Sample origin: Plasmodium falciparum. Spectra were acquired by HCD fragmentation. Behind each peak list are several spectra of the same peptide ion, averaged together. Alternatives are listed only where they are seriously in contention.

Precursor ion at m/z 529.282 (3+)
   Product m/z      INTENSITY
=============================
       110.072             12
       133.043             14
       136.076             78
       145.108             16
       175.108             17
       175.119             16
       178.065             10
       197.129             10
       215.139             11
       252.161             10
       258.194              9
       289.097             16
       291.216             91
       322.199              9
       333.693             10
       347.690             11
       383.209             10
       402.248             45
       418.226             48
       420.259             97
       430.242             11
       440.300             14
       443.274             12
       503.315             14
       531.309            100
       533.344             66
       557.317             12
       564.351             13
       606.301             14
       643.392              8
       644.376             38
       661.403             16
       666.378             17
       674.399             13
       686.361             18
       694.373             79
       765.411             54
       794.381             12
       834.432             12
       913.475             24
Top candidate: (+144.10)-LC(+57.02)IYAC(+57.02)QIEK(+144.10)
Reliability: high, 99%
PTMs: an iTRAQ 4-plex tag on the N-terminus, carbamidomethylation on C2, carbamidomethylation on C6 and an iTRAQ 4-plex tag on K10
Formula: C64[13C]6H116N16[15N]2O19S2
Calculated mass: 1584.8248 Da
Matched intensity: 75%
Backbone bonds with an ion: 9 of 9
Matched peaks: 531.309 (b3), 420.259 (y2), 291.216 (y1), 694.373 (b4), 136.076 (imm. Y), 533.344 (y3), 765.411 (b5), 418.226 (b2), 402.248 (y2-H2O), 644.376 (y4-NH3), 666.378 (a4), 661.403 (y4), 145.108 (intact tag), 289.097 (int C(+57.02)Q), 133.043 (imm. C(cam)), 503.315 (a3), 322.199 (y4-H2O++), 258.194 (b1), 643.392 (y4-H2O)